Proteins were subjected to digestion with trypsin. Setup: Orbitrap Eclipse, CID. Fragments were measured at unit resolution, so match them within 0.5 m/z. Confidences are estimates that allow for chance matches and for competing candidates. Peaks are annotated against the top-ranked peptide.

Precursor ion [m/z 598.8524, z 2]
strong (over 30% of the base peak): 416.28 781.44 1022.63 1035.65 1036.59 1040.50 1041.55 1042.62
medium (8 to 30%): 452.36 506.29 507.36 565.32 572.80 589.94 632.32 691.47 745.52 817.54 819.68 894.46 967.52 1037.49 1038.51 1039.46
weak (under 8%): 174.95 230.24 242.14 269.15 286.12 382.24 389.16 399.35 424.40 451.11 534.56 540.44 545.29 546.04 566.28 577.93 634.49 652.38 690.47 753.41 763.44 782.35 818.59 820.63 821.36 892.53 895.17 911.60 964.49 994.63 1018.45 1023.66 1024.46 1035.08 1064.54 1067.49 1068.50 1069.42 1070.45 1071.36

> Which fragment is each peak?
{"416.28": "y3 +LQR", "545.29": "y4 +E", "632.32": "y5 +S", "745.52": "y6 +L", "452.36": "b1 +(+304.21)-F", "565.32": "b2 +L", "652.38": "b3 +S", "781.44": "b4 +E", "894.46": "b5 +L", "1022.63": "b6 +Q", "286.12": "y2-NH3", "634.49": "b3-H2O", "763.44": "b4-H2O", "424.40": "a1", "753.41": "a4", "994.63": "a6", "589.94": "precursor-H2O²⁺", "566.28": "b2 M+1", "782.35": "b4 M+1", "1023.66": "b6 M+1"}

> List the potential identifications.
(+304.21)-FLSELQR
Certainty: 0.99